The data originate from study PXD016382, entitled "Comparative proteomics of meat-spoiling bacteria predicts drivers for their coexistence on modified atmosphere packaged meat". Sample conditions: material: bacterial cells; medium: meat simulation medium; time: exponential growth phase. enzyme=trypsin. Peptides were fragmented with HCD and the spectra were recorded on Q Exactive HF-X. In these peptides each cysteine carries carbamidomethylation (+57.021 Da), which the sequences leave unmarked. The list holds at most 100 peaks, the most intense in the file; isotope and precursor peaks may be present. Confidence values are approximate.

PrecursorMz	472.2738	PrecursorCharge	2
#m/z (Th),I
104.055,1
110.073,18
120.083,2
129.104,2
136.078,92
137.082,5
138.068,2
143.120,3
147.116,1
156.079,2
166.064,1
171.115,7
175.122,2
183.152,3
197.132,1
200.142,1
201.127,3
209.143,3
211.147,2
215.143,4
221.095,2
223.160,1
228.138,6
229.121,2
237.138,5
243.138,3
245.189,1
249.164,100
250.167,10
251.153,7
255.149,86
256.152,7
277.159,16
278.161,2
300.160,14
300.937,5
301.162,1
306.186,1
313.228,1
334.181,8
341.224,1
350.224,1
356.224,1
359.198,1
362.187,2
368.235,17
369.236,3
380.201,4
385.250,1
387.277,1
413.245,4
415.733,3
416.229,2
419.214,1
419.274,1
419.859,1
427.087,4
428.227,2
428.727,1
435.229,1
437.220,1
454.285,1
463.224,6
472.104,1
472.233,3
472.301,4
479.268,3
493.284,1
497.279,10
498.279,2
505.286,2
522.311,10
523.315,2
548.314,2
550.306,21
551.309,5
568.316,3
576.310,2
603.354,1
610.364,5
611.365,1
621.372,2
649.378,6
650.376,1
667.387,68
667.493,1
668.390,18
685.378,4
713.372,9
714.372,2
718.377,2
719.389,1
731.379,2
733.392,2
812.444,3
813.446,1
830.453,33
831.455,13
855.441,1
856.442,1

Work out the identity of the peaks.
255.149 is y(2), 368.235 is y(3), 497.279 is y(4), 610.364 is y(5), 667.387 is y(6), 830.453 is y(7), 415.733 is y(7)^2+, 277.159 is b(2), 334.181 is b(3), 576.310 is b(5), 237.138 is y(2)-H2O, 350.224 is y(3)-H2O, 479.268 is y(4)-H2O, 649.378 is y(6)-H2O, 812.444 is y(7)-H2O, 249.164 is a(2), 306.186 is a(3), 548.314 is a(5), 143.120 is internal-GI-CO, 171.115 is internal-GI, 215.143 is internal-IE-CO, 221.095 is internal-YG, 223.160 is internal-IH-CO, 243.138 is internal-IE, 251.153 is internal-IH, 300.160 is internal-GIE, 356.224 is internal-IEI, 362.187 is internal-EIH-H2O, 380.201 is internal-EIH, 413.245 is internal-GIEI, 463.224 is internal-YGIE, 493.284 is internal-IEIH, 110.073 is imm H, 136.078 is imm Y, 137.082 is imm Y isotope, 250.167 is a(2) isotope, 256.152 is y(2) isotope, 278.161 is b(2) isotope, 301.162 is internal-GIE isotope, 369.236 is y(3) isotope, 498.279 is y(4) isotope, 611.365 is y(5) isotope, 650.376 is y(6)-H2O isotope, 668.390 is y(6) isotope, 813.446 is y(7)-H2O isotope, 831.455 is y(7) isotope

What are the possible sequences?
IYGIEIHV 99%

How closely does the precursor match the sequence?
Compared with the calculated m/z (472.2660), the error amounts to +16.5 ppm.

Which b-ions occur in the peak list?
b2, b3 and b5.

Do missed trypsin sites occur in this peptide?
Missed sites: 0.

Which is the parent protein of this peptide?
Manganese ABC transporter (ATP-binding protein) (mntB, A0A2X0QLX6, Brochothrix thermosphacta), residues 223 to 230; it is shared, with other genes numbering 1.